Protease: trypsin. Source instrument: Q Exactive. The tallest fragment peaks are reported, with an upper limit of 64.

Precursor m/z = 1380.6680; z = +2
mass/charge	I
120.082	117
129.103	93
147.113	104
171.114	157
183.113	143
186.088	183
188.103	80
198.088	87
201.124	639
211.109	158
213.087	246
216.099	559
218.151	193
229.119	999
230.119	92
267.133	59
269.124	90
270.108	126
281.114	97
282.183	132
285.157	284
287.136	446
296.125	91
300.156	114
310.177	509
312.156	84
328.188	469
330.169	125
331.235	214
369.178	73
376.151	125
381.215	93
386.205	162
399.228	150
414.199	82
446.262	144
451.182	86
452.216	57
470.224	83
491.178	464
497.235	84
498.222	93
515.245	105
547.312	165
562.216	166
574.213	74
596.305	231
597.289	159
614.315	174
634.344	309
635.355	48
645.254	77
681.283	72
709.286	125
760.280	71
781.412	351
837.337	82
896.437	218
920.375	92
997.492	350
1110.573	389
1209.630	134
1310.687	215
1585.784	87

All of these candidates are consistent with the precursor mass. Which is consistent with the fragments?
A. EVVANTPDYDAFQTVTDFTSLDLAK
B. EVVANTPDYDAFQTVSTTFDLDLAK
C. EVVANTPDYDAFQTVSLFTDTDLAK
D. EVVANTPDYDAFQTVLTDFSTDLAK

D, namely EVVANTPDYDAFQTVLTDFSTDLAK. Tally of matched b and y ions: 12 for A, 12 for B, 13 for C and 16 for D.

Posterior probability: 99%
Fragment annotation: Imm-F = 120.082, y1-H2O = 129.103, y1 = 147.113, VA internal = 171.114, AN internal = 186.088, NT-CO internal = 188.103, NT-H2O internal = 198.088, a2 = 201.124, b2-H2O = 211.109, PD internal = 213.087, NT internal = 216.099, y2 = 218.151, b2 = 229.119, ANT-H2O internal = 269.124, VAN internal = 285.157, ANT internal = 287.136, DLA internal = 300.156, b3-H2O = 310.177, LTD-H2O internal = 312.156, b3 = 328.188, LTD internal = 330.169, y3 = 331.235, PDY internal = 376.151, b4-H2O = 381.215, VANT internal = 386.205, b4 = 399.228, y4 = 446.262, TDFS internal = 451.182, PDYD internal = 491.178, y5 = 547.312, PDYDA internal = 562.216, b6-H2O = 596.305, b6-NH3 = 597.289, b6 = 614.315, y6 = 634.344, PDYDAF internal = 709.286, y7 = 781.412, y8 = 896.437, y9 = 997.492, y10 = 1110.573, y11 = 1209.630, y12 = 1310.687